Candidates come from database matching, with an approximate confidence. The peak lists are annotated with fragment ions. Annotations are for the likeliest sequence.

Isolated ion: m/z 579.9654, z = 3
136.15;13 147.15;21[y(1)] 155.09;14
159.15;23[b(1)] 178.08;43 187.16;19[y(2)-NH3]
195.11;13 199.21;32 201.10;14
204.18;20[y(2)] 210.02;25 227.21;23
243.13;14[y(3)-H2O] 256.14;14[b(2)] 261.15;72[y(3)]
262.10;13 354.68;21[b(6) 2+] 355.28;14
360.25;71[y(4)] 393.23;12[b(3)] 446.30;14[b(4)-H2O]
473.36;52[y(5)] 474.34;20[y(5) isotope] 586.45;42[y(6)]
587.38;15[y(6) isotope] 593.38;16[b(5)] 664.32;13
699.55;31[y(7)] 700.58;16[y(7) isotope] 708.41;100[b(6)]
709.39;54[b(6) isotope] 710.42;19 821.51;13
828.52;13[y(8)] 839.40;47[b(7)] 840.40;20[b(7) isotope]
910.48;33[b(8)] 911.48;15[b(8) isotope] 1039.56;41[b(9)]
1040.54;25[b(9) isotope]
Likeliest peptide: (cam)-TPHAEDMAELIIVGGK
ID confidence: medium, 70%
Could also be: TPH(cam)AEDMAELIIVGGK (very low, 15%); another sequence or form (very low, 15%)

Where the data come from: The protein sample was treated with trypsin for digestion. MS/MS fragmentation: HCD. MS2 resolution: low (0.5 m/z tolerance).